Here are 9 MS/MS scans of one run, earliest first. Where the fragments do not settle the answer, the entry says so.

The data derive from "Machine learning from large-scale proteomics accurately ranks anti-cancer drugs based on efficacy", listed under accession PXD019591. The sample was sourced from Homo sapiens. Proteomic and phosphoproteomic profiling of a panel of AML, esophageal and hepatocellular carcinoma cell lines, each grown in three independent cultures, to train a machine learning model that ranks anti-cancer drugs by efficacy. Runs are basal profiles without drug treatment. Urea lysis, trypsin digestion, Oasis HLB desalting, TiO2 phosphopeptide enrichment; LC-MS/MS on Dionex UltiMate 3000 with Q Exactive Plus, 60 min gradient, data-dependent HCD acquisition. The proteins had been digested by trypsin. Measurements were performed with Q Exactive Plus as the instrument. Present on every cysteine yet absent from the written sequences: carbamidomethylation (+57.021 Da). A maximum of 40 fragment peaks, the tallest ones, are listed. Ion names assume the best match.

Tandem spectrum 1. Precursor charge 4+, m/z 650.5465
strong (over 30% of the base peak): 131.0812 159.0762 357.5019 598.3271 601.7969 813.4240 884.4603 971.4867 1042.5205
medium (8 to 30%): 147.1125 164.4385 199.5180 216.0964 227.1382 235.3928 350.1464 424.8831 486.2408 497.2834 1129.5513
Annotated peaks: 971.4867 y9, 813.4240 y7, 131.0812 a2, 159.0762 b2, 884.4603 y8, 1042.5205 y10, 598.3271 y5, 497.2834 y4, 1129.5513 y11, 486.2408 y9(2+), 216.0964 int NT, 147.1125 y1
First choice: ASNTST[Phospho]PTKGNTETSASASQTNHVK (very low, 35%); else ASNTS[Phospho]TPTKGNTETSASASQTNHVK (very low, 15%); else ASNT[Phospho]STPTKGNTETSASASQTNHVK (very low, 10%); else ASNTSTPT[Phospho]KGNTETSASASQTNHVK (very low, 10%)
Too few site-determining ions to place the modification firmly.

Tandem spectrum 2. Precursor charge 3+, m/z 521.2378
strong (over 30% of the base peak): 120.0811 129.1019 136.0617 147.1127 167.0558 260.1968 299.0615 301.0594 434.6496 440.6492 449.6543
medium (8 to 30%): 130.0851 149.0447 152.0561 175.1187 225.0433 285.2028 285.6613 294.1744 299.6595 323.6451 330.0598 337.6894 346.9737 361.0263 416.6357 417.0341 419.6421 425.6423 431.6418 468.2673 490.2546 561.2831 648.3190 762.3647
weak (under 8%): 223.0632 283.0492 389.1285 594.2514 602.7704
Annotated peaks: 260.1968 y2, 129.1019 y1-18, 147.1127 y1, 120.0811 imm F, 561.2831 y5, 130.0851 y1-17, 648.3190 y6, 762.3647 y7, 285.2028 b2, 468.2673 b4-98, 490.2546 y4, 602.7704 b11-98(2+), 594.2514 b10(2+), 389.1285 int SADD
First choice: RKS[Phospho]NFSNSADDIK (high, 90%); else RKSNFS[Phospho]NSADDIK (very low, 10%)
Too few site-determining ions to place the modification firmly.

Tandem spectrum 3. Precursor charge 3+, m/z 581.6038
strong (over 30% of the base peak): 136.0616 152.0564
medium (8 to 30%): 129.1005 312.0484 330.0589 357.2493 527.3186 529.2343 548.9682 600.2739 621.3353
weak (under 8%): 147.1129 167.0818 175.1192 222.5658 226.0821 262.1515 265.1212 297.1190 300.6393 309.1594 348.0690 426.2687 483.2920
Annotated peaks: 129.1005 y1-18, 357.2493 y3, 529.2343 b5, 527.3186 y5-98, 600.2739 b6, 297.1190 b3-17, 426.2687 y4-98, 147.1129 y1
First choice: QGQSQAASSSSVTS[Phospho]PIK (moderate, 80%)

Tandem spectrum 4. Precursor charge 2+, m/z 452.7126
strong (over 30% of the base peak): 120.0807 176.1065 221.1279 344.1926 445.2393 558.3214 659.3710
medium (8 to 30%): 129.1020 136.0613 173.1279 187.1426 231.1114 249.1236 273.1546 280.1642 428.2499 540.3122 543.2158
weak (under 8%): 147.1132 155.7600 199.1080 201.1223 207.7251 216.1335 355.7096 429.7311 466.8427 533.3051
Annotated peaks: 120.0807 imm F, 445.2393 b4-18, 558.3214 y6-98, 221.1279 a2, 344.1926 b3-18, 659.3710 y7-98, 273.1546 y3-98, 249.1236 b2, 231.1114 b2-18, 129.1020 y1-18, 543.2158 y5, 216.1335 y2-98, 147.1132 y1
First choice: FTITAGS[Phospho]K (very high, 98%)

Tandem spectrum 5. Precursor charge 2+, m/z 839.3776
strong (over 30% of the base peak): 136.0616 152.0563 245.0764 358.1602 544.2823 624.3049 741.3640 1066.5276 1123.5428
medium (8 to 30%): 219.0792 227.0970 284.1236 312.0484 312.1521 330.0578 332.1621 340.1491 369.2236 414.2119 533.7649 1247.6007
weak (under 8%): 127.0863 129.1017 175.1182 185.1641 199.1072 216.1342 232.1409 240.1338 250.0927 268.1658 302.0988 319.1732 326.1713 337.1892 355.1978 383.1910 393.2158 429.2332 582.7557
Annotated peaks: 1123.5428 y12-98, 741.3640 y8-98, 544.2823 y5, 245.0764 b2, 358.1602 b3, 1066.5276 y11-98, 284.1236 int GPE, 340.1491 b3-18, 533.7649 y11-98(2+), 582.7557 y11(2+), 319.1732 y3, 383.1910 int VGPE, 175.1182 y1, 326.1713 int PEV, 232.1409 y2
First choice: EDLVGPEVGAS[Phospho]PQSGR (very high, 99%)

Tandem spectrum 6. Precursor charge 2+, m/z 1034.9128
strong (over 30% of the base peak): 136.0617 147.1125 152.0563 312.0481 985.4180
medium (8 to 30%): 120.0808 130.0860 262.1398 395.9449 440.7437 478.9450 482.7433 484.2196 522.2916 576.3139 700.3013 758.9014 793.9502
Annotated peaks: 147.1125 y1, 522.2916 y4, 130.0860 y1-17, 700.3013 b7-98, 262.1398 y2, 120.0808 imm F, 484.2196 b5
First choice: ATSSHFS[Phospho]ASEESMDFLDK (low, 40%); else ATSSHFSASEES[Phospho]MDFLDK (very low, 25%); else ATSSHFSAS[Phospho]EESMDFLDK (very low, 20%)
Too few site-determining ions to place the modification firmly.

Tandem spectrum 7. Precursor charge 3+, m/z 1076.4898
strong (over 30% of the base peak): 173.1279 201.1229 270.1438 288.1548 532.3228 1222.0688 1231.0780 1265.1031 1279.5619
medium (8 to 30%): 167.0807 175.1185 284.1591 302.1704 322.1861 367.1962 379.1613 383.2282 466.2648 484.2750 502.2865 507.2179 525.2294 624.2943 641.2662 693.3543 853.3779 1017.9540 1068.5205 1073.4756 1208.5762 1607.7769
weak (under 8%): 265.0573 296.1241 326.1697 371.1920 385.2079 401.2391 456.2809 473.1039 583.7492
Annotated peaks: 532.3228 y4, 173.1279 a2, 201.1229 b2, 270.1438 b3-18, 288.1548 b3, 302.1704 int SLT, 175.1185 y1, 484.2750 b5-18, 284.1591 int SLT-18, 383.2282 b4-18, 1607.7769 y14-98, 502.2865 b5, 1017.9540 y17(2+), 853.3779 y14(2+), 1073.4756 y18-17(2+), 1068.5205 y9-98, 641.2662 y10(2+), 322.1861 y2, 265.0573 int PS[Phospho], 583.7492 y9(2+), 401.2391 b4, 326.1697 int PDL
First choice: TVSLTPS[Phospho]PTTQVETPDLVDHDNTS[Phospho]PLFR (low, 60%); else TVSLTPSPT[Phospho]TQVETPDLVDHDNTS[Phospho]PLFR (very low, 5%); else TVSLTPSPTTQVET[Phospho]PDLVDHDNTS[Phospho]PLFR (very low, 5%); else TVSLTPS[Phospho]PTTQVETPDLVDHDNT[Phospho]SPLFR (very low, 5%)
Too few site-determining ions to place the modification firmly.

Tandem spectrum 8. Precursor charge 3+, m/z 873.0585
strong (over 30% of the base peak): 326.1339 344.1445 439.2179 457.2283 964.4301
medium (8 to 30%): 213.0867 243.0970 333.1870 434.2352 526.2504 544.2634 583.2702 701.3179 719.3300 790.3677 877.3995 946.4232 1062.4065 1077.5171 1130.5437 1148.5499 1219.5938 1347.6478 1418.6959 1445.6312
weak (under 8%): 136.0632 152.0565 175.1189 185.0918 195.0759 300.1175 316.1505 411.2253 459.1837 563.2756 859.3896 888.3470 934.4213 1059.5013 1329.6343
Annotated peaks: 326.1339 b3-18, 439.2179 b4-18, 344.1445 b3, 964.4301 y10-98, 457.2283 b4, 583.2702 b6-18, 243.0970 b2, 1062.4065 y10, 1148.5499 y12-98, 1077.5171 y11-98, 1219.5938 y13-98, 719.3300 y7-98, 877.3995 y9-98, 1347.6478 y15-98, 434.2352 y4, 333.1870 y3, 790.3677 y8-98, 1418.6959 y16-98, 544.2634 b5, 1445.6312 y15, 526.2504 b5-18, 563.2756 y5, 316.1505 a3, 888.3470 y8, 175.1189 y1
First choice: [Acetyl]-AETLSGLGDSGAAGAAALSSASS[Phospho]ETGTR (low, 60%); else [Acetyl]-AETLSGLGDSGAAGAAALSSAS[Phospho]SETGTR (very low, 35%)
Too few site-determining ions to place the modification firmly.

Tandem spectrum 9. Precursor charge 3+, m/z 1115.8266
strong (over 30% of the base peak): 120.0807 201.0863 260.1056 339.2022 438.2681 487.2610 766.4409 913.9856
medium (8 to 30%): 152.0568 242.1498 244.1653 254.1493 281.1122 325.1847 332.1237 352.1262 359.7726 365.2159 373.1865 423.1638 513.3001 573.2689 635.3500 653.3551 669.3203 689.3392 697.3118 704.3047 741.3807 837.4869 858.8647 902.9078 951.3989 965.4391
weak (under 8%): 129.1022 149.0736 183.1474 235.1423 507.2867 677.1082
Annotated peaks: 201.0863 b2, 120.0807 imm F, 339.2022 int PLQ, 244.1653 y2, 951.3989 y16(2+), 965.4391 y8, 573.2689 b5, 704.3047 b6, 332.1237 b3, 373.1865 int MQL, 129.1022 y1-18
First choice: AEMQLMSPLQISDPFGSFPHS[Phospho]PTMDNYPK (low, 60%); else AEMQLMSPLQISDPFGS[Phospho]FPHSPTMDNYPK (very low, 30%)
Too few site-determining ions to place the modification firmly.